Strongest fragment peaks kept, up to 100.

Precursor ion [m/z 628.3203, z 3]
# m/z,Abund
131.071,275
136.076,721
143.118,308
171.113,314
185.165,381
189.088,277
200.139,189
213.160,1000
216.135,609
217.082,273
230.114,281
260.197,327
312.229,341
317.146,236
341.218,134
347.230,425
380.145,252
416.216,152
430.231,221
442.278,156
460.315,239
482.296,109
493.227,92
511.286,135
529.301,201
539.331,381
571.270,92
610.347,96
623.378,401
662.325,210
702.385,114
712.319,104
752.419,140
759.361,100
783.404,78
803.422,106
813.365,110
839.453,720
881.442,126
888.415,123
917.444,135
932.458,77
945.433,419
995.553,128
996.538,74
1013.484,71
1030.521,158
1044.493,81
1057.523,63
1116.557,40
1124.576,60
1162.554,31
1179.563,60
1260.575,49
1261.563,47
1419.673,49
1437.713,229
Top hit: VAM[+15.9949]KPSEEGVSEYLSKL
Confidence: near certain, 99%
Modifications: oxidation on M3
Elemental formula: C82H135N19O29S
Source protein: 2-Cys peroxiredoxin (tpx1, Q9N699)
Protein positions: 179-195
Protein's organism: Plasmodium falciparum
Peak labels: y2 at 260.197; y3 at 347.230; y4 at 460.315; y5 at 623.378; y6 at 752.419; y7 at 839.453; y9 at 995.553; y10 at 1124.576; y13 at 1437.713; y14^2 at 783.404; b2 at 171.113; b7 at 759.361; b8 at 888.415; b9 at 945.433; b10 at 1044.493; b12 at 1260.575; b13^2 at 712.319; y12-NH3^2 at 662.325; b9-CH4SO at 881.442; a2 at 143.118; a9 at 917.444; int SE-CO at 189.088; int SK at 216.135; int SE at 217.082; int SEY at 380.145; int SEYL at 493.227; imm. Y at 136.076

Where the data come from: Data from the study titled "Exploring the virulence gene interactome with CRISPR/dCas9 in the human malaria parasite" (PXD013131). Species of origin: Plasmodium falciparum 3D7. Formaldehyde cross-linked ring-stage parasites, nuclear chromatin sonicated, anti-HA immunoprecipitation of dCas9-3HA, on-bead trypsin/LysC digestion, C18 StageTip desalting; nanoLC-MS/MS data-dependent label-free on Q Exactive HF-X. Conditions of this sample: strain: 3D7. Digestion protease: trypsin. Acquisition details: instrument Q Exactive HF-X, fragmentation HCD.